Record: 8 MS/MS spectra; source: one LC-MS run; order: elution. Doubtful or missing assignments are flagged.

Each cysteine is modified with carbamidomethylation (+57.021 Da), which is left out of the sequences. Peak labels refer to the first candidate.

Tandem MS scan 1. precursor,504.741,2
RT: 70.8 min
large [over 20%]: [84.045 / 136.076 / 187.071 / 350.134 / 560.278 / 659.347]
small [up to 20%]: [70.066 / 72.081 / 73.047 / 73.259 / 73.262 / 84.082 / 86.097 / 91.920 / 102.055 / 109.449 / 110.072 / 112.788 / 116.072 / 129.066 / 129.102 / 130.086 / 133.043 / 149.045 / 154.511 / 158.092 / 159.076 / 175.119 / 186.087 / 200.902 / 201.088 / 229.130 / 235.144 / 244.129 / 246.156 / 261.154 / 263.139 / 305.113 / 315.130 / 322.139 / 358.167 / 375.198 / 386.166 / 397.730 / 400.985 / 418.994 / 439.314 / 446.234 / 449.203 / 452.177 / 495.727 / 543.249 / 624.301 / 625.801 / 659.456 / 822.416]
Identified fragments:
84.045 immonium E-H2O
86.097 immonium L/I
102.055 immonium E
136.076 immonium Y
158.092 y1-NH3
159.076 a2
175.119 y1
186.087 internal-NA
187.071 b2
322.139 a3
350.134 b3
659.347 y6
822.416 y7
Interpretation: GEYNAADLR
Est. probability: 65%

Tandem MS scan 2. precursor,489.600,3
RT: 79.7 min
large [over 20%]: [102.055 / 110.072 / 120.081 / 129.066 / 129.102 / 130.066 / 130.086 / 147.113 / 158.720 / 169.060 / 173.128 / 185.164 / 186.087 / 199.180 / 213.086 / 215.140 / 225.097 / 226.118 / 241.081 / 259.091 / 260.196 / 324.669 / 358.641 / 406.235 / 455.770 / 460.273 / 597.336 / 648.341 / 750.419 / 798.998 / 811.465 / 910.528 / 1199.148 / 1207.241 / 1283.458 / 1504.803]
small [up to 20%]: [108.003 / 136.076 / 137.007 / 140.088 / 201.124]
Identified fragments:
102.055 immonium E
110.072 immonium H
129.102 y1-H2O
130.086 y1-NH3
147.113 y1
169.060 b2-NH3
173.128 internal-VT-CO
186.087 b2
201.124 internal-VT
215.140 internal-TL
241.081 internal-EE-H2O
259.091 internal-EE
260.196 y2
406.235 y7 2+
455.770 y8 2+
460.273 y4
597.336 y5
811.465 y7
910.528 y8
Interpretation: GQEEIVTLHAEIK
Est. probability: 99%

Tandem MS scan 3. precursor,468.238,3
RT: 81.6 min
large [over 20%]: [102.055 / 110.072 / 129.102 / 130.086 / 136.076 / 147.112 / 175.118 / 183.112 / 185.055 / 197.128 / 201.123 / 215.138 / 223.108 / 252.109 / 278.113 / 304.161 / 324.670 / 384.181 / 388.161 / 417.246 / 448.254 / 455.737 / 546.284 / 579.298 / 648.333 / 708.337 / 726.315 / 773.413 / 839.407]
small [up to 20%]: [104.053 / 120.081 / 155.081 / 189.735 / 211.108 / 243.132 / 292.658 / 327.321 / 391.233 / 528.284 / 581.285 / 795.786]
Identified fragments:
102.055 a1
110.072 immonium H
136.076 immonium Y
175.118 y1
183.112 internal-LS-H2O
201.123 internal-LS
215.138 a2
243.132 b2
252.109 internal-HN
304.161 y2
388.161 internal-SYH
417.246 y3
455.737 y7 2+
546.284 y4
726.315 b6-H2O
773.413 y6
839.407 b7-H2O
Interpretation: ELSYHNLELER
Est. probability: 99%

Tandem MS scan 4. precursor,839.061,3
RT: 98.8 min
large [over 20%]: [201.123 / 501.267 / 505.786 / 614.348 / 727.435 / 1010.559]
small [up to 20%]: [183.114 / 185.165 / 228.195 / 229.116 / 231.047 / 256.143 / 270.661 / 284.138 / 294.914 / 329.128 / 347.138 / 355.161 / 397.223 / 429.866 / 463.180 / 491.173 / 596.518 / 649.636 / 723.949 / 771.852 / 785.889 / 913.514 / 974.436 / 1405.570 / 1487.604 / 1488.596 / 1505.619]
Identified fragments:
201.123 a2
229.116 b2
256.143 internal-PW-CO
284.138 internal-PW
355.161 internal-PQE
397.223 internal-PWL
501.267 y4
505.786 y8 2+
614.348 y5
727.435 y6
785.889 y13 2+
913.514 y7
1010.559 y8
1487.604 b13-H2O
1488.596 b13-H2O isotope
1505.619 b13
Interpretation: EVESFHSETDQDTPWLLPQEK
Est. probability: 90%

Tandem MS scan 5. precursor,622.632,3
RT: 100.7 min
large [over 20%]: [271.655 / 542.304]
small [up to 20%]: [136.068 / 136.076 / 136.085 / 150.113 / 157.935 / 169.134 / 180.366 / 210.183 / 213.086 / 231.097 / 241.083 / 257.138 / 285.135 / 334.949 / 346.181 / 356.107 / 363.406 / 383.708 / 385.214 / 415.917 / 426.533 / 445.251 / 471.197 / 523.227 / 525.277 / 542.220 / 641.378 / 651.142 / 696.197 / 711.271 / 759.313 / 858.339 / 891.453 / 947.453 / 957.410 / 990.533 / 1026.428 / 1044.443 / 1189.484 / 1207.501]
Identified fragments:
136.076 immonium Y
231.097 a2
241.083 b2-H2O
257.138 internal-FH-CO
271.655 y5 2+
285.135 internal-FH
346.181 y3
356.107 b3-H2O
445.251 y4
471.197 internal-DAFH
525.277 y5-NH3
542.304 y5
641.378 y6
711.271 b6-H2O
858.339 b7-H2O
891.453 y8
957.410 b8-H2O
990.533 y9
1044.443 b9-H2O
1207.501 b10-H2O
Interpretation: EEDAFHFVSYVPVNGR
Est. probability: 90%

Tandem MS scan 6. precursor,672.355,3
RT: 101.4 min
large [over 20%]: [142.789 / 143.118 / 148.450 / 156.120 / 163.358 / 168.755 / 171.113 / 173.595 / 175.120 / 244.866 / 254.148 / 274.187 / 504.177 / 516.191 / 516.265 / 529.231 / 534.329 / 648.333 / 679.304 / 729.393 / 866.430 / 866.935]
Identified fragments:
143.118 a2
171.113 b2
175.120 y1
274.187 y2
729.393 y6
866.430 y15 2+
866.935 y15 2+ isotope
Interpretation: AVLGTLLNLM[+15.9949]EDPDKDVR
Est. probability: 90%

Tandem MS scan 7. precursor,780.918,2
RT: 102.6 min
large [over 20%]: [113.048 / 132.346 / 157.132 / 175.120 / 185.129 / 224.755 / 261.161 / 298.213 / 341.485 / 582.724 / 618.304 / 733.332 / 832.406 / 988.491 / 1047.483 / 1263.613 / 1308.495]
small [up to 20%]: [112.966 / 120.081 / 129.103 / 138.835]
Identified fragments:
120.081 immonium F
129.103 y1-H2O
157.132 a2
185.129 b2
261.161 internal-LF
298.213 b3
618.304 y5
733.332 y6
832.406 y7
988.491 y9
1263.613 y11
Interpretation: ALLFQGVVDDEQVK
Est. probability: 90%

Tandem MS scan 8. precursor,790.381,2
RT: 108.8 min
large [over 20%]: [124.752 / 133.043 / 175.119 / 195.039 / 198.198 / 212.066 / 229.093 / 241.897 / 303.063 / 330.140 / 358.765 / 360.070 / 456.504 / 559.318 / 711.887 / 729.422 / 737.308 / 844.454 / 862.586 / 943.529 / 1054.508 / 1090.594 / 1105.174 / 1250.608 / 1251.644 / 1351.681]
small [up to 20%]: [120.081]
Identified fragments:
120.081 immonium F
133.043 immonium C(cam)
175.119 y1
212.066 b2-NH3
229.093 b2
330.140 b3
559.318 y5
729.422 y7
844.454 y8
943.529 y9
1090.594 y10
1250.608 y11
1351.681 y12
Interpretation: NNTCFVDAVAELAR
Est. probability: 99%

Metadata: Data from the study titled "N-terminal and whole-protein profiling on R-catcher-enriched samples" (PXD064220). The specimen is from Homo sapiens. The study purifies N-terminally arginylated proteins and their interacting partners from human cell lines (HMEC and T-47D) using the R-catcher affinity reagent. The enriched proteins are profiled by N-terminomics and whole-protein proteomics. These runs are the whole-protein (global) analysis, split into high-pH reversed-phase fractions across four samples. The sample: material: cell line lysate, R-catcher-enriched proteins; treatment: R-catcher pull-down (N-terminal arginylation binder); extract: whole-protein tryptic digest, high-pH RPLC fractionated; fraction: high-pH fraction 07. Proteins were digested with trypsin. Mass spectrometer Q Exactive, fragmentation HCD.